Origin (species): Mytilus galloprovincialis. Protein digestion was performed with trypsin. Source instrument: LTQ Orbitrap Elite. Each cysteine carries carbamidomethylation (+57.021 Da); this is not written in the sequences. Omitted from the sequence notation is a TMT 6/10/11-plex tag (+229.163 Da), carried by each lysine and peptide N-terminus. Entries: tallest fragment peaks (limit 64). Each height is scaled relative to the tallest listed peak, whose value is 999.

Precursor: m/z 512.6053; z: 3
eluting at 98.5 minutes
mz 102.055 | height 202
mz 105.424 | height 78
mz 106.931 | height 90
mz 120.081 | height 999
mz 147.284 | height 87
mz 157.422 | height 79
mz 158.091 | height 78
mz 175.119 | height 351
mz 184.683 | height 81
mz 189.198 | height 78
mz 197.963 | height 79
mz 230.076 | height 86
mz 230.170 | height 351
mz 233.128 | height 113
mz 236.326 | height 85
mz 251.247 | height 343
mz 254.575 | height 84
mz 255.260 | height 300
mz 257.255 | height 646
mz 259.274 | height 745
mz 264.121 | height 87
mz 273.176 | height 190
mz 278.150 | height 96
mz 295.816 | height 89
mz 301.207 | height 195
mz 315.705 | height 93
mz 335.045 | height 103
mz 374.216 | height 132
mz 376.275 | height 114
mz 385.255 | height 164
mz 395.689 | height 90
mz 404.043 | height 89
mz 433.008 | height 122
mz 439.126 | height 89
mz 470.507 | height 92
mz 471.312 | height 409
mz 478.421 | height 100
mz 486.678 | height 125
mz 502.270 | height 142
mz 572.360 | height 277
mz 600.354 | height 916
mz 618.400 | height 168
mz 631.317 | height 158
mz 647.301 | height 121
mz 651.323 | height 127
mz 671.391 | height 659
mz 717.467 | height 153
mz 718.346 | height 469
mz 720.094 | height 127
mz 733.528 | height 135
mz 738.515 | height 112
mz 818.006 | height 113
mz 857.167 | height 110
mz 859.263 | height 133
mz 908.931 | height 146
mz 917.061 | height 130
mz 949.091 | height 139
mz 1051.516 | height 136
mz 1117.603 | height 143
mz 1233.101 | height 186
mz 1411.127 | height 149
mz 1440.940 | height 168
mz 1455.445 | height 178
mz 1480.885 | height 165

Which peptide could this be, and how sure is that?
ALGEAFSEQAQR
Certainty: 0.99

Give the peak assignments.
102.055: immonium E, 120.081: immonium F, 158.091: y(1)-NH3, 175.119: y(1), 230.170: tag ion, 301.207: b(1), 374.216: y(3), 471.312: b(3), 502.270: y(4), 572.360: a(4), 600.354: b(4), 631.317: y(5), 671.391: b(5), 718.346: y(6)

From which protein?
Arfaptin (MGAL_10B009913, A0A8B6EKJ7), residues 173 to 184.

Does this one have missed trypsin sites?
No.